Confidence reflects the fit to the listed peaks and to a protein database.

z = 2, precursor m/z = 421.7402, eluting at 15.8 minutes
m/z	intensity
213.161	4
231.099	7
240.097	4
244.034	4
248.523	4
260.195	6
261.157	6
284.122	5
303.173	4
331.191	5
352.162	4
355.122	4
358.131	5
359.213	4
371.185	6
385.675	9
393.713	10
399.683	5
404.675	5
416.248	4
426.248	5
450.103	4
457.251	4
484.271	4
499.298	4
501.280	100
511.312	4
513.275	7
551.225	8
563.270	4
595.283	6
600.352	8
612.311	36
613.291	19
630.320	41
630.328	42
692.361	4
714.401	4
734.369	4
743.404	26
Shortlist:
1. VIEPTQR (98%)
Formula: C36H63N11O12
Calculated mass: 841.4658 Da
Error: +0.1 ppm
Explained intensity: 53%
Protein match: Pentapeptide repeat protein (CCNA_02343, A0A0H3C8U2)
Protein's organism: Caulobacter vibrioides
Residues the ladder does not order: P4-T5, Q6-R7
Ion assignments: 501.280 -> y4; 630.320 -> y5; 612.311 -> y5-18; 743.404 -> y6; 613.291 -> y5-17; 213.161 -> b2; 303.173 -> y2

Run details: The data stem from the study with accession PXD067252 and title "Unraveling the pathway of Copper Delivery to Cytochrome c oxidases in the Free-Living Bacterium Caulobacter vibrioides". Organism: Caulobacter vibrioides NA1000. Recorded for this sample: strain: NA1000; material: whole cells. Peptides were produced with trypsin as the protease. Recorded on timsTOF Pro.